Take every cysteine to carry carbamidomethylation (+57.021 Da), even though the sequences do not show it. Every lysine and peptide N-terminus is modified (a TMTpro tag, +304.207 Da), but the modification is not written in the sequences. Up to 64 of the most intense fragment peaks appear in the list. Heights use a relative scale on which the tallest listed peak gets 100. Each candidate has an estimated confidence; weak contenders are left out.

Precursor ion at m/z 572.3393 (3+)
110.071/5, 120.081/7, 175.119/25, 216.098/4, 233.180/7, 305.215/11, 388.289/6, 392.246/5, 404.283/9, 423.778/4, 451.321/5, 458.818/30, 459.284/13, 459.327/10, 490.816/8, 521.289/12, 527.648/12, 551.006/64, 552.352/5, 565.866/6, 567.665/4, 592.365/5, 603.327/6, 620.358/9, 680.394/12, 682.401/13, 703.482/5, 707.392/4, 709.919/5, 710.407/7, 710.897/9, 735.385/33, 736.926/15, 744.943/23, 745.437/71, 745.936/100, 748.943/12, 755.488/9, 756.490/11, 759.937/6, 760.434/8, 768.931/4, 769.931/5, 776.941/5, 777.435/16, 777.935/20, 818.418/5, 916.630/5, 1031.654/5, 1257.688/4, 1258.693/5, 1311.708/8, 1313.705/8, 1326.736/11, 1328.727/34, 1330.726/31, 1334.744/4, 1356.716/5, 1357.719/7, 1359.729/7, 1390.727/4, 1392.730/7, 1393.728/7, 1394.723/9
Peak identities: y1+ (175.12) | whole tag (305.22) | b1+ (392.25) | y5-CH4SO++ (458.82) | y5++ (490.82) | b2+ (521.29) | parent-CH4SO+++ (551.01) | a3+ (592.37) | b3+ (620.36) | y3-NH3+ (703.48) | a4+ (707.39) | b4+ (735.39) | b5-CH4SO+ (818.42) | y5-CH4SO+ (916.63) | y6-CH4SO+ (1031.65)
First choice: SEVDM(+15.99)LKIR
Confidence in the match: 0.90
Could also be: none close
PTMs: oxidation on M5
Elemental formula: C62[13C]14H133N15[15N]4O22S
Monoisotopic mass: 1713.9944 Da
Error: +1.0 ppm
Matched intensity: 27%
Backbone bonds with an ion: 5 of 8
Stretches of unproven order: M5-I8

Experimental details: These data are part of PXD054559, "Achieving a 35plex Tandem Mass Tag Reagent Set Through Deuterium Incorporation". The sample is from Homo sapiens. Conditions of this sample: material: cells. The peptides result from digestion with trypsin. Acquired with HCD fragmentation.